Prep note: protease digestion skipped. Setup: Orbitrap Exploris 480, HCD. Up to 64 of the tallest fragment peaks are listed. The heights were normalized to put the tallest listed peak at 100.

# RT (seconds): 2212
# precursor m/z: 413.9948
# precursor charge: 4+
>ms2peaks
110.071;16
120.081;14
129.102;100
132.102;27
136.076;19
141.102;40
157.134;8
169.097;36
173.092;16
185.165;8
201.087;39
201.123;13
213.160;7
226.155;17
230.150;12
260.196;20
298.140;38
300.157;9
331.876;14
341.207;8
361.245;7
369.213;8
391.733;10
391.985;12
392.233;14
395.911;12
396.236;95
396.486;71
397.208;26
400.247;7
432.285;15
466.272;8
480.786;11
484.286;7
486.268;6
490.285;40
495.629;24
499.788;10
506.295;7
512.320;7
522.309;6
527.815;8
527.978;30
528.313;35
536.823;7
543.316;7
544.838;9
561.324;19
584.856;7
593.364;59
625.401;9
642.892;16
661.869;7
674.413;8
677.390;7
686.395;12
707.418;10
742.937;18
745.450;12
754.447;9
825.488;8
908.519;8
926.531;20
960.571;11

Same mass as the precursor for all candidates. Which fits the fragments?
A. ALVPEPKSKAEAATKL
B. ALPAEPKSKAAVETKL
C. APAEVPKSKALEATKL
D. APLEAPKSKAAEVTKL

C - APAEVPKSKALEATKL.

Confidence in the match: 0.99
Ion assignments:
mz,ion
396.24,y15++++
396.49,y15++++ iso1
593.36,y11++
490.29,b10++
141.10,a2
298.14,internal PAE
169.10,b2
528.31,y15+++ iso1
527.98,y15+++
132.10,y1
397.21,internal PAEV
495.63,y14+++
260.20,y2
561.32,y5
742.94,y14++
642.89,y12++
432.29,y4
395.91,y11+++
745.45,y7
960.57,y9
480.79,y9++
707.42,y13++
300.16,internal AEV
544.84,y10++
625.40,internal PKSKAL
674.41,y6
908.52,b9
543.32,y5-H2O
512.32,internal PKSKA
361.25,y3
584.86,y11-NH3++